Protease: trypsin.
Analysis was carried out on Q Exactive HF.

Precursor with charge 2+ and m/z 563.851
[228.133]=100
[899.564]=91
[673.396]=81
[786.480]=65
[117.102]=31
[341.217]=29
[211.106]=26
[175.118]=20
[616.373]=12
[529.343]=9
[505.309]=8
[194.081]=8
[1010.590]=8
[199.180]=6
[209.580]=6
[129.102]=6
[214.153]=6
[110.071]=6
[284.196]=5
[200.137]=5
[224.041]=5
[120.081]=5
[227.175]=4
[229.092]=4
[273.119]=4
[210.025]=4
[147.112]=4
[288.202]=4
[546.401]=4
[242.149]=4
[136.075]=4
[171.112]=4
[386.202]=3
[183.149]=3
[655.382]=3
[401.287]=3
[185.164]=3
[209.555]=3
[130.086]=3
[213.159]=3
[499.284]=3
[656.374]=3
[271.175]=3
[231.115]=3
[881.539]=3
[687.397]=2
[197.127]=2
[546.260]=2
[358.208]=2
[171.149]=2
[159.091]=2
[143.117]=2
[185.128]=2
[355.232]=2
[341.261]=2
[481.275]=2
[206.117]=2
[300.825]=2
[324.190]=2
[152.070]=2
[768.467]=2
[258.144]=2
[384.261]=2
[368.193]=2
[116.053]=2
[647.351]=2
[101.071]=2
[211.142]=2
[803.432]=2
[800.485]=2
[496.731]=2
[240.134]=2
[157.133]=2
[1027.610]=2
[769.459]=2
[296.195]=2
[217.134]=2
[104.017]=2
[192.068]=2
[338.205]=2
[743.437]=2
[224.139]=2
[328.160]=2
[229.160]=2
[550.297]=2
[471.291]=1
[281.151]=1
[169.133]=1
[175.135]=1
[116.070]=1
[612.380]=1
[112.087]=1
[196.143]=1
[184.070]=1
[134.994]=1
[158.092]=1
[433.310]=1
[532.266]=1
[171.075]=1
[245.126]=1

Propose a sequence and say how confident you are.
VQLLGSGAILR
Probability: 99%
Also possible: none in contention

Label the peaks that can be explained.
- 101.071: immonium Q
- 112.087: immonium R-NH3
- 143.117: internal LG-CO
- 157.133: internal AI-CO
- 158.092: y(1)-NH3
- 171.112: internal LG
- 175.118: y(1)
- 185.128: internal AI
- 199.180: internal LL-CO
- 200.137: a(2)
- 211.106: b(2)-NH3
- 214.153: internal QL-CO
- 227.175: internal LL
- 228.133: b(2)
- 240.134: internal LGS-H2O
- 242.149: internal QL
- 258.144: internal LGS
- 271.175: y(2)-NH3
- 273.119: internal GSGA
- 284.196: internal LLG
- 288.202: y(2)
- 324.190: b(3)-NH3
- 341.217: b(3)
- 355.232: internal QLL
- 384.261: y(3)-NH3
- 401.287: y(3)
- 505.309: y(10)-H2O 2+
- 529.343: y(5)
- 616.373: y(6)
- 656.374: y(7)-NH3
- 673.396: y(7)
- 768.467: y(8)-H2O
- 769.459: y(8)-NH3
- 786.480: y(8)
- 899.564: y(9)
- 1010.590: y(10)-NH3

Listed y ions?
y1, y2, y3, y5, y6, y7, y8 and y9.

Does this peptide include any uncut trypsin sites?
Missed cleavages: none.

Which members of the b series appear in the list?
b2 and b3.